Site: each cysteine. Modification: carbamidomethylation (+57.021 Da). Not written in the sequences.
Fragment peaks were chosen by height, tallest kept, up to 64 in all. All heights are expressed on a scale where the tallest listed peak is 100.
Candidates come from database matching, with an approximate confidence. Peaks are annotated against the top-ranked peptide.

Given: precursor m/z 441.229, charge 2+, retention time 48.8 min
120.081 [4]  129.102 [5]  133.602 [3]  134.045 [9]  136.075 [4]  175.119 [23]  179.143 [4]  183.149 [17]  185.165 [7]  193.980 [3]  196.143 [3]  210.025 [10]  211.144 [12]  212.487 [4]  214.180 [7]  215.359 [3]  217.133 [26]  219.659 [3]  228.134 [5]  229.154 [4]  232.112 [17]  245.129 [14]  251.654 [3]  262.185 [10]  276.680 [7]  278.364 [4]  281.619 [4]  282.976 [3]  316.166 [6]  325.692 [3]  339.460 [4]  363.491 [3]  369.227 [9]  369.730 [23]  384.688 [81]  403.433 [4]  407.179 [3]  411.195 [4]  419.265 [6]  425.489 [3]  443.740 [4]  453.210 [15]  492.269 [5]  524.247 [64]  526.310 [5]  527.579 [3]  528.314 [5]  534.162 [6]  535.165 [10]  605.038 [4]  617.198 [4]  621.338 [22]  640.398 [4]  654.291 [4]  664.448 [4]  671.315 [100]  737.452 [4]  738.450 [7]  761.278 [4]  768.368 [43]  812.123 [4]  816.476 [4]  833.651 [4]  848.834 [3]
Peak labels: 175.119 is y(1) | 453.210 is y(3) | 524.247 is y(4) | 671.315 is y(5) | 768.368 is y(6) | 384.688 is y(6)^2 | 211.144 is b(2) | 654.291 is y(5)-17 | 183.149 is a(2) | 217.133 is PF-28 internal | 245.129 is PF internal | 316.166 is PFA internal | 120.081 is imm F | 136.075 is imm Y
Suggested sequence: LPFAYDR
Certainty: very strong
Other contenders: none
PTMs: none; Calculated mass: 880.4443 Da; Intensity explained: 59%; Cleavages seen: 5 of 6; Protein's organism: Dehalococcoides mccartyi; Measured neutral mass: 880.443 Da; Order not shown by the fragments: Y5-D6

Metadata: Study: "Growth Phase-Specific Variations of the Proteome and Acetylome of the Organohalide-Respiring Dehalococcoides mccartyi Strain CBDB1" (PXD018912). Derived from Dehalococcoides mccartyi CBDB1. The study examines how the proteome and the lysine acetylome of the organohalide-respiring bacterium Dehalococcoides mccartyi strain CBDB1 change across growth phases when it grows on 1,2,3-trichlorobenzene. Triplicate cultures were harvested in exponential and stationary phase. A second experiment also covered the inoculum and a control culture without electron acceptor, alongside transcript quantification of reductive dehalogenase genes. Experimental condition: strain: CBDB1; material: cells; medium: carbonate-buffered synthetic medium with acetate, hydrogen and 1,2,3-trichlorobenzene. The protease here was trypsin.